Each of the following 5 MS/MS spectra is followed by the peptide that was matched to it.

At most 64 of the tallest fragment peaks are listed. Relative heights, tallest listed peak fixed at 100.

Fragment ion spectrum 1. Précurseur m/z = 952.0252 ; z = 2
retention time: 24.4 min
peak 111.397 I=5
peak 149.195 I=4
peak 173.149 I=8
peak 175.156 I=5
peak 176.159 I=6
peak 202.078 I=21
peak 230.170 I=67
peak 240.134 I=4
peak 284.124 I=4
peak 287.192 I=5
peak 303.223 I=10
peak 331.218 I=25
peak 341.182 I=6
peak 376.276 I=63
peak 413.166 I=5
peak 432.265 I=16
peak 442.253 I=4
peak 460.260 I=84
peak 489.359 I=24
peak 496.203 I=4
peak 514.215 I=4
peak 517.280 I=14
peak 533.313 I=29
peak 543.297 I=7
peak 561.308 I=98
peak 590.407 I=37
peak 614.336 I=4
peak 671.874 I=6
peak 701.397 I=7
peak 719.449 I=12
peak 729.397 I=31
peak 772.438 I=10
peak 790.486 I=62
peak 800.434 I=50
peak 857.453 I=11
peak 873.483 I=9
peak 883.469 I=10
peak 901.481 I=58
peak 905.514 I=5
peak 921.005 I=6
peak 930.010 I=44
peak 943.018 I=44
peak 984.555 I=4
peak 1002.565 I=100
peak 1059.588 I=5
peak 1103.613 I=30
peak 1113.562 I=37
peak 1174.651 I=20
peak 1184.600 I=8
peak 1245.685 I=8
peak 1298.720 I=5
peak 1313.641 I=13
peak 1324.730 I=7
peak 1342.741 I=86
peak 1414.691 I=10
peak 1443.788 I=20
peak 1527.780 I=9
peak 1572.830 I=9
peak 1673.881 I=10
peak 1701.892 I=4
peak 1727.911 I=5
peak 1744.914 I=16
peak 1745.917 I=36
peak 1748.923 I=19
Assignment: (tmt)-TETPAATPDAETLK(tmt) (99%)
Mods: a TMT 6/10/11-plex tag on the N-terminus and a TMT 6/10/11-plex tag on K14 | Elemental formula: C77[13C]8H141N17[15N]2O29 | Share of listed intensity explained: 82% | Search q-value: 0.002 | Source protein: Dihydrolipoamide acetyltransferase component of pyruvate dehydrogenase complex (EG352_04380, A0AAD0YYC0) | Neutral mass: 1902.036 Da
Explained peaks:
230.170,intact tag
240.134,internal-PAA
284.124,internal-PDA
303.223,a1
331.218,b1
341.182,internal-TPAA
376.276,y1
413.166,internal-PDAE
432.265,a2
442.253,b2-H2O
460.260,b2
489.359,y2
514.215,internal-PDAET
533.313,a3
543.297,b3-H2O
561.308,b3
590.407,y3
671.874,y11^2+
719.449,y4
729.397,b5
772.438,a6
790.486,y5
800.434,b6
873.483,a7
883.469,b7-H2O
901.481,b7
905.514,y6
943.018,precursor-H2O^2+
984.555,y7-H2O
1002.565,y7
1103.613,y8
1113.562,b9
1174.651,y9
1184.600,b10
1245.685,y10
1313.641,b11
1324.730,y11-H2O
1342.741,y11
1414.691,b12
1443.788,y12
1527.780,b13
1572.830,y13

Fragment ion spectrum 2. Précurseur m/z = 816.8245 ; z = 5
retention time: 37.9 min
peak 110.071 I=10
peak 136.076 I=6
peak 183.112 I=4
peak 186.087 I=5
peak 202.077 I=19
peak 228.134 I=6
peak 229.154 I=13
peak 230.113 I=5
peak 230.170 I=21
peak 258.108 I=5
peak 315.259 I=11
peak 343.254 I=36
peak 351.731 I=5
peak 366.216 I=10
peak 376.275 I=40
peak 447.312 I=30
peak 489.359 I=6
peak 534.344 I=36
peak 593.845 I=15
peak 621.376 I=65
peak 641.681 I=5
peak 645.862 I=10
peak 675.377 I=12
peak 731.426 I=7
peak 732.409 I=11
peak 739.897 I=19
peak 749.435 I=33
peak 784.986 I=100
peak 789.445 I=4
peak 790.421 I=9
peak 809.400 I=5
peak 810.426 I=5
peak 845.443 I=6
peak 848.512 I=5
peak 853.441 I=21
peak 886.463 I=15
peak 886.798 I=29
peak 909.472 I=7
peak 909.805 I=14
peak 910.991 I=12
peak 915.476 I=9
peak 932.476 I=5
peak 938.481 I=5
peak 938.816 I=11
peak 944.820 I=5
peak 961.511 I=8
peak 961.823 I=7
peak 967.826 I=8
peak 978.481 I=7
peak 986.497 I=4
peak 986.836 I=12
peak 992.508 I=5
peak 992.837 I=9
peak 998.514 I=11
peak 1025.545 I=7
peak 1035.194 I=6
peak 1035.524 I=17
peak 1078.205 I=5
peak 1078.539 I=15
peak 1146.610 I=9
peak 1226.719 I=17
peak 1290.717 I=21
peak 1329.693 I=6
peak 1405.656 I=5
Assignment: (tmt)-K(tmt)DIENQYETQITQIEHEVSSSGQEVQSSAK(tmt) (99%)
Mods: a TMT 6/10/11-plex tag on the N-terminus, a TMT 6/10/11-plex tag on K1 and a TMT 6/10/11-plex tag on K30 | Elemental formula: C165[13C]12H286N43[15N]3O63 | Share of listed intensity explained: 59% | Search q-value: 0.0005 | Source protein: Keratin, type I cytoskeletal 9 (KRT9, P35527) | Neutral mass: 4079.086 Da
Explained peaks:
110.071,immonium H
136.076,immonium Y
186.087,internal-GQ
228.134,internal-VQ
230.113,internal-TQ
230.170,intact tag
258.108,internal-QE
351.731,b2^2+
366.216,y5-H2O^2+
376.275,y1
447.312,y2
534.344,y3
593.845,b6^2+
621.376,y4
675.377,b7^2+
731.426,y5-H2O
732.409,y5-NH3
739.897,b8^2+
749.435,y5
790.421,b9^2+
810.426,b16^3+
845.443,b10-H2O^2+
853.441,b17^3+
886.463,b18^3+
886.798,b18^3+ M+1
910.991,b11^2+
915.476,b19^3+
961.511,b12^2+
992.508,b22^3+
992.837,b22^3+ M+1
1025.545,b13^2+
1035.194,b23^3+
1035.524,b23^3+ M+1
1078.205,b24^3+
1078.539,b24^3+ M+1
1146.610,b15^2+

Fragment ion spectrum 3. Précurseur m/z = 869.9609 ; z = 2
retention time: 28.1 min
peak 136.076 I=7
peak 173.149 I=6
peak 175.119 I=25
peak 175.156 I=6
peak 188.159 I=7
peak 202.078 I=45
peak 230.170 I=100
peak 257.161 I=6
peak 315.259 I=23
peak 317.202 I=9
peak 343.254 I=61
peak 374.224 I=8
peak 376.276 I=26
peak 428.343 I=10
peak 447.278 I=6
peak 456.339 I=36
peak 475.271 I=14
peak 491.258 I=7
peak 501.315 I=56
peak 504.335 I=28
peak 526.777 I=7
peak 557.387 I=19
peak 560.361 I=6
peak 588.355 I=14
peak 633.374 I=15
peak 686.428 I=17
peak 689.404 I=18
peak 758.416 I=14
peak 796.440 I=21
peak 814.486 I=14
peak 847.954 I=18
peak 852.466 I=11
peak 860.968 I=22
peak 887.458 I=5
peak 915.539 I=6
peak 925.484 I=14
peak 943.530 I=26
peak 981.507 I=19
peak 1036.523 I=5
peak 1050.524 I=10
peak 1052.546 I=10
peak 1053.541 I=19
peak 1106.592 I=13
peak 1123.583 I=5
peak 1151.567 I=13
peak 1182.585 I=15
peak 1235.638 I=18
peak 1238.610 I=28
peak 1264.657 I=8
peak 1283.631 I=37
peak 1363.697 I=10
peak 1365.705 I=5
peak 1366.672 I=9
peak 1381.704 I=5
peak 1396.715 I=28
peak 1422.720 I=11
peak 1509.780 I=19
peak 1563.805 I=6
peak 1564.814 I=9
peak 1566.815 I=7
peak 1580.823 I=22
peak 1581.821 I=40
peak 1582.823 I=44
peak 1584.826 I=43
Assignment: (tmt)-SGTLTYEAADQVVR (99%)
Mods: a TMT 6/10/11-plex tag on the N-terminus | Elemental formula: C72[13C]4H124N19[15N]O26 | Share of listed intensity explained: 36% | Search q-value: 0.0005 | Neutral mass: 1737.907 Da
Explained peaks:
136.076,immonium Y
175.119,y1
230.170,intact tag
257.161,y2-NH3
317.202,b1
374.224,b2
447.278,a3
475.271,b3
501.315,y4
560.361,a4
588.355,b4
689.404,b5
758.416,y7
852.466,b6
887.458,y8
981.507,b7
1050.524,y9
1052.546,b8
1123.583,b9
1151.567,y10
1238.610,b10
1264.657,y11
1365.705,y12
1366.672,b11
1422.720,y13
1564.814,b13

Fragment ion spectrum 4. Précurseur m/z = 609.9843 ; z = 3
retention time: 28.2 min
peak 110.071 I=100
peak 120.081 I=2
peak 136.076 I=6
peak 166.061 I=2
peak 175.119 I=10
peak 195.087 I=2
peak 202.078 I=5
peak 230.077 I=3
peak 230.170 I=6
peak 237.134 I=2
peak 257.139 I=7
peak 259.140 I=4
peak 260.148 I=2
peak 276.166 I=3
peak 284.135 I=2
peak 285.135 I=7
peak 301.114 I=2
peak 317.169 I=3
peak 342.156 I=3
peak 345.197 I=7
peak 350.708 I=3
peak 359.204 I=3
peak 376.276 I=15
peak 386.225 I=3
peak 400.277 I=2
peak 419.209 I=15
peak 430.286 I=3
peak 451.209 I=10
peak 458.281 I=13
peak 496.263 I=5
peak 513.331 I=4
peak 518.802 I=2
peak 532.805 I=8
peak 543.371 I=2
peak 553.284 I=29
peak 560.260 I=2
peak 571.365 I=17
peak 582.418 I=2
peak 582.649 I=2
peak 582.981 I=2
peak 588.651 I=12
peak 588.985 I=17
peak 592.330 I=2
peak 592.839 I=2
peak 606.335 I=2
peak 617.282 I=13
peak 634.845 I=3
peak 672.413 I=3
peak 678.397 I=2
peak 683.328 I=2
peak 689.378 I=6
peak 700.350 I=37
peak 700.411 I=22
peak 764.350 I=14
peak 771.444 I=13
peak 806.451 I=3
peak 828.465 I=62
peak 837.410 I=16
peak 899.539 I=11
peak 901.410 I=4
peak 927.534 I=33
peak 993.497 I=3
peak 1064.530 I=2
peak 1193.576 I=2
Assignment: (tmt)-DLLEAGVHFGHM(ox)TR (99%)
Mods: a TMT 6/10/11-plex tag on the N-terminus and oxidation on M12 | Elemental formula: C77[13C]4H127N22[15N]O23S | Share of listed intensity explained: 87% | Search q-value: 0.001 | Neutral mass: 1826.931 Da
Explained peaks:
110.071,immonium H
120.081,immonium F
175.119,y1
195.087,internal-GH
230.170,intact tag
237.134,internal-VH
257.139,internal-HF-CO
259.140,y2-NH3
276.166,y2
285.135,internal-HF
342.156,internal-HFG
345.197,b1
359.204,y3-CH4SO
419.209,y7-CH4SO^2+
430.286,a2
451.209,y7^2+
458.281,b2
496.263,y4-CH4SO
532.805,b8^2+
543.371,a3
553.284,y5-CH4SO
560.260,y4
571.365,b3
588.651,precursor-CH4SO^3+
588.985,precursor-CH4SO^3+ M+1
606.335,b9^2+
617.282,y5
634.845,b10^2+
672.413,a4
700.350,y6-CH4SO
700.411,b4
764.350,y6
771.444,b5
828.465,b6
837.410,y7-CH4SO
899.539,a7
901.410,y7
927.534,b7
993.497,y9-CH4SO
1193.576,y11-CH4SO

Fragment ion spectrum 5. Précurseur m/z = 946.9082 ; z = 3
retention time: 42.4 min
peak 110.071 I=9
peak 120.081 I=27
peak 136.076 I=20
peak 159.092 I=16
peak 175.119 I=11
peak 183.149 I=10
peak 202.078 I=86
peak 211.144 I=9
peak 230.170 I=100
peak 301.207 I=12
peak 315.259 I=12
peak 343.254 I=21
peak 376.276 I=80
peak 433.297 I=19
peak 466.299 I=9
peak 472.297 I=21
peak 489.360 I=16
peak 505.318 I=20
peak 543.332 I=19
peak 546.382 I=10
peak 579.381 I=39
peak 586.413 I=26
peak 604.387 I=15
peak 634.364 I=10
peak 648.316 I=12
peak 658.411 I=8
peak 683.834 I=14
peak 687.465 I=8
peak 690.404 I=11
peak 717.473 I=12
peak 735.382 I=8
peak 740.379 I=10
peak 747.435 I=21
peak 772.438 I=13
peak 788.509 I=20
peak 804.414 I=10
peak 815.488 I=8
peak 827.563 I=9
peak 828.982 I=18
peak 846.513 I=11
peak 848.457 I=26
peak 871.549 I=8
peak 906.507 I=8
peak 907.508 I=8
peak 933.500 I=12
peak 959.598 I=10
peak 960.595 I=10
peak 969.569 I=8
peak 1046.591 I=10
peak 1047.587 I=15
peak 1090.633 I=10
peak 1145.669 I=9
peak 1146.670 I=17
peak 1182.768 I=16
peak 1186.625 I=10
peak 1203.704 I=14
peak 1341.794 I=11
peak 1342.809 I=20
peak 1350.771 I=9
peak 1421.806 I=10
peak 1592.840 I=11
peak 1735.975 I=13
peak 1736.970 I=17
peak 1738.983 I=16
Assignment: (tmt)-IGNSLVEEDK(tmt)LPLALEILGK(tmt) (95%)
Mods: a TMT 6/10/11-plex tag on the N-terminus, a TMT 6/10/11-plex tag on K10 and a TMT 6/10/11-plex tag on K20 | Elemental formula: C121[13C]12H227N26[15N]3O37 | Share of listed intensity explained: 33% | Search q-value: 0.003 | Source protein: Phosphoglycerate kinase (pgk, A0AAD0YX95) | Neutral mass: 2837.703 Da
Explained peaks:
230.170,intact tag
315.259,a1
343.254,b1
376.276,y1
433.297,y2
546.382,y3
772.438,b10^2+
788.509,y5
828.982,b11^2+
969.569,b14^2+
1090.633,b16^2+
1182.768,y9
1186.625,b9
1203.704,b18^2+
1736.970,b12-NH3

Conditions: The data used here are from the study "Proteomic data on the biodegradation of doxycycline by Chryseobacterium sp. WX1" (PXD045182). organism=Chryseobacterium sp. P567. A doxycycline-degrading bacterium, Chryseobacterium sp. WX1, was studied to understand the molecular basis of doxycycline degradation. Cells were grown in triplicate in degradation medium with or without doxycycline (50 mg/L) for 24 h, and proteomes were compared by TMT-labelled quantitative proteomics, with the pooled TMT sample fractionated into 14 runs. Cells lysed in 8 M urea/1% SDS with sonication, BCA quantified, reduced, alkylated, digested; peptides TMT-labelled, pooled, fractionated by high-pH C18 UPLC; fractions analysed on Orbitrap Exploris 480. The proteins underwent trypsin digestion. The mass spectrometer used was Orbitrap Exploris 480, with HCD as the fragmentation method.